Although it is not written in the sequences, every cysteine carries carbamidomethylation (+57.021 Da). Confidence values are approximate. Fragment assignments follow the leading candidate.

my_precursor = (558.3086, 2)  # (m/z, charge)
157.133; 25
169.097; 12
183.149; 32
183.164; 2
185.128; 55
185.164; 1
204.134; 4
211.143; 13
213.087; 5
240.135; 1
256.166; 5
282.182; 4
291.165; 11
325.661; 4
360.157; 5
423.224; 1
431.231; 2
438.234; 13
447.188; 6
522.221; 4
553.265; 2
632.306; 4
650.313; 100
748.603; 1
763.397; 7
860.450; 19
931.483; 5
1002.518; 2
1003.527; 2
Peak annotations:
- y6, 650.313
- b2, 185.128
- internal PI-CO, 183.149
- a2, 157.133
- y8, 860.450
- y4, 438.234
- internal PI, 211.143
- internal AP, 169.097
- y3, 291.165
- y7, 763.397
- internal PDFS, 447.188
- internal PDF, 360.157
- b3, 256.166
- y9, 931.483
- internal PD, 213.087
- y2, 204.134
- y6-H2O, 632.306
- y6++, 325.661
- internal API, 282.182
- y10 13C, 1003.527
- y10, 1002.518
- y5, 553.265
- internal PIPD, 423.224
- internal AAP, 240.135
First choice: LAAPIPDFSGK
Chance of being right: 99%
Mods: none
Chemical formula: C52H82N12O15
Monoisotopic mass: 1114.6023 Da
Precursor error: +0.3 ppm
Explained intensity: 97%
Bonds covered: 9 of 10
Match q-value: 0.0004
Residues whose order the peaks leave open: G10-K11

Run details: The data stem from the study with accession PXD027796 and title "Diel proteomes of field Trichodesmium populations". Recorded for this sample: organism: Trichodesmium; material: colonies of mixed morphology; setting: open ocean surface, subtropical Atlantic; extract: SDS protein extract, tryptic digest. Peptides were generated by digestion with trypsin. For these measurements the instrument was Q Exactive HF.